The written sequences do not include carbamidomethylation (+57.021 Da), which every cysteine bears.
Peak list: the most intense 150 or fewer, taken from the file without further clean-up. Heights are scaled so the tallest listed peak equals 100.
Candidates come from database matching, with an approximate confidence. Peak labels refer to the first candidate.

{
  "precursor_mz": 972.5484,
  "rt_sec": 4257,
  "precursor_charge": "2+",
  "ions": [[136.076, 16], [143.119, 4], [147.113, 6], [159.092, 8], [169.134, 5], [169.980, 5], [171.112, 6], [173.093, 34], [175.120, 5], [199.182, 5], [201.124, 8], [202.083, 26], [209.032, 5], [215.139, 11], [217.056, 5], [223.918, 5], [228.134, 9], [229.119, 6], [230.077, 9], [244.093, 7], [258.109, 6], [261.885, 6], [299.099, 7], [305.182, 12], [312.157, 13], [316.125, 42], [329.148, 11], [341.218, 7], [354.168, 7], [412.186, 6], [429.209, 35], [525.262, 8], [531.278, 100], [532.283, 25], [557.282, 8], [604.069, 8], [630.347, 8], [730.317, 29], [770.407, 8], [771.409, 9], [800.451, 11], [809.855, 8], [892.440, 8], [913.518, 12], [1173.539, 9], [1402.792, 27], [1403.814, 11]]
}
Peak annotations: y1 147.113, y3 305.182, y5 531.278, y6 630.347, y8 800.451, y14 1402.792, b2 202.083, b3 316.125, b4 429.209, b3-NH3 299.099, b4-NH3 412.186, b5-NH3 525.262, b7-NH3 771.409, int(LG-CO) 143.119, int(LG) 171.112, int(NL) 228.134, int(NLL) 341.218, y5 iso1 532.283
Call: SNNLLFVSGVLGLVPETGK
Probability correct: 0.50
Alternative assignments: SNNLIFVSGVLGLVPETGK 0.50

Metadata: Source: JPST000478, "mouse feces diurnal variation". The study examines diurnal variation of the mouse fecal metaproteome. Feces were collected at several time points of the day (T1–T3) on several days (D1–D3), apparently from several mice, and analysed by shotgun proteomics. The sample: organism: Mus musculus; material: feces. Proteolysis: trypsin. The instrument in this experiment was Q Exactive.